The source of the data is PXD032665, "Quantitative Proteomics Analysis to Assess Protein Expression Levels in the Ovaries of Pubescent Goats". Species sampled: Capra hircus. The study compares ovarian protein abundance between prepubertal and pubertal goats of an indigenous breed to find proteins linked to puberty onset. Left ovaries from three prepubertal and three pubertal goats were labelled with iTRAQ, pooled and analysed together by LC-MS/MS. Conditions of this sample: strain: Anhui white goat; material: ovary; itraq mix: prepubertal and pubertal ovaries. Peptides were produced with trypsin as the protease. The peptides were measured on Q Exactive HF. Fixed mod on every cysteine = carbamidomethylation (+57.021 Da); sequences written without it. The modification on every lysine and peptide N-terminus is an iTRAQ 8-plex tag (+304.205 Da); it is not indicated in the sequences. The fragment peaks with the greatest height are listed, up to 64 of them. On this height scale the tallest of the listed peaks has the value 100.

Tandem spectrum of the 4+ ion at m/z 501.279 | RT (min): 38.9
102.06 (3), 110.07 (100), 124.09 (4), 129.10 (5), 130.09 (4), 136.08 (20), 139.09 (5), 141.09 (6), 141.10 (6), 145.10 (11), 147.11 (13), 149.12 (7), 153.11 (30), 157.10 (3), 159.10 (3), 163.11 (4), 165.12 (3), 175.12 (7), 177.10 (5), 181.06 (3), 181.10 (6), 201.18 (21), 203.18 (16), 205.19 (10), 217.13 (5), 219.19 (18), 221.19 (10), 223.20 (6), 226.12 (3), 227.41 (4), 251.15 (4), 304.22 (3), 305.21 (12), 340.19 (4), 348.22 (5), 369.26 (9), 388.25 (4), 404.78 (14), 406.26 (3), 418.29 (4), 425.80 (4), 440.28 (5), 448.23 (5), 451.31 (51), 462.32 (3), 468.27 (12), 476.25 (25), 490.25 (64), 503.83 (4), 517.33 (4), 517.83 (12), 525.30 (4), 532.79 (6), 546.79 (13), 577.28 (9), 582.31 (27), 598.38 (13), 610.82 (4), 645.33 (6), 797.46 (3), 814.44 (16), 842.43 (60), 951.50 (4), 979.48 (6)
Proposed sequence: YGGPYHIAGSPFK
Est. probability: 99%
Mods: only the fixed ones
Matched intensity: 55%
Bond coverage: 10 of 12
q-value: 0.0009
From protein: Filamin A (FLNA, A0A452E7C9)
Position in protein: 2501-2513
Taxon: Capra hircus
Order taken from the database: P4-Y5, A8-G9
Fragment assignments: 110.07 H immonium; 136.08 Y immonium; 305.21 cleaved tag; 348.22 y3^2+; 440.28 a1; 451.31 y1; 468.27 b1; 490.25 b6^2+; 525.30 b2; 546.79 b7^2+; 582.31 b3; 598.38 y2; 610.82 b9^2+; 645.33 b10-18^2+; 814.44 a5; 842.43 b5; 951.50 a6; 979.48 b6